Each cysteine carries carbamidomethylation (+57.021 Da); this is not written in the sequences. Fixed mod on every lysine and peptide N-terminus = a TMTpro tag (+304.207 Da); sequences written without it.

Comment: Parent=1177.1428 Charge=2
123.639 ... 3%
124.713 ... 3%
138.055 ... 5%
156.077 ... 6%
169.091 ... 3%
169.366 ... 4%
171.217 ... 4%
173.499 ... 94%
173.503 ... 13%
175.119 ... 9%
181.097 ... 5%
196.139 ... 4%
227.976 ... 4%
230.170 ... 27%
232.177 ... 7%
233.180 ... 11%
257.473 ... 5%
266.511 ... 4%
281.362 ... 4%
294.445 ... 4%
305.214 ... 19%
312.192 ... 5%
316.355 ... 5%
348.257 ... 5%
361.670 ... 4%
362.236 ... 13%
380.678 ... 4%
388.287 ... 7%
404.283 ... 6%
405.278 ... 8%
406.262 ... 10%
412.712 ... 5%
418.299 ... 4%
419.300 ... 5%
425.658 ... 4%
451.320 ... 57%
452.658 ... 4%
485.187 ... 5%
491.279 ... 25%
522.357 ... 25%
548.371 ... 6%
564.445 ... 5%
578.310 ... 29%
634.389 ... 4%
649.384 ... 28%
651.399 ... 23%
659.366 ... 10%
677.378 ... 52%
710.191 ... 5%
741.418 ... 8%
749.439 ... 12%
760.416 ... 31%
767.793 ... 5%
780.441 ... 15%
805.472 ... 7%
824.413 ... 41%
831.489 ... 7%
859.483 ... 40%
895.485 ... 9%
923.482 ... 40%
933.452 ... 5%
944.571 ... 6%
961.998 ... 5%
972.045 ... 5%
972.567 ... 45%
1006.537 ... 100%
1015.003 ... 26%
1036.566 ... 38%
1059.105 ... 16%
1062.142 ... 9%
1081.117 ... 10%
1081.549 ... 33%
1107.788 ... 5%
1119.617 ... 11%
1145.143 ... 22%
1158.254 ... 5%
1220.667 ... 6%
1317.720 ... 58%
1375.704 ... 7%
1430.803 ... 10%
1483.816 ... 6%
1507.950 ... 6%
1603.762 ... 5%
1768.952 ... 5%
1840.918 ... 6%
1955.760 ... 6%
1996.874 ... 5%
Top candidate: GESVM(+15.99)VLPTLPEEEAK
Confidence: 0.99
Modified residues: oxidation on M5; Elemental formula: C91[13C]14H175N19[15N]4O34S; Calculated monoisotopic mass: 2352.2744 Da; Precursor error: -1.4 ppm; Bond coverage: 14 of 15; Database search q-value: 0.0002; From protein: Peroxiredoxin-6 (Prdx6, O35244); Taxon: Rattus norvegicus; Order not shown by the fragments: P11-E12
Annotated peaks: 1006.537 (y6), 1317.720 (y9), 451.320 (y1), 677.378 (b4), 972.567 (b7-CH4SO), 824.413 (b5), 923.482 (b6), 859.483 (b6-CH4SO), 1036.566 (b7), 760.416 (b5-CH4SO), 578.310 (b3), 649.384 (a4), 491.279 (b2), 522.357 (y2), 651.399 (y3), 1145.143 (parent-CH4SO 2+), 305.214 (intact tag), 780.441 (y4), 362.236 (b1), 1119.617 (y7), 659.366 (y9 2+), 1430.803 (y10), 895.485 (a6), 1220.667 (y8), 485.187 (int(PEEE)), 312.192 (int(LPT))

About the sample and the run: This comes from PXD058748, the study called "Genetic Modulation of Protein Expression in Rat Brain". Sample origin: Rattus norvegicus. Sample details: material: whole brain. Digest: trypsin. Setup: Orbitrap Fusion, HCD.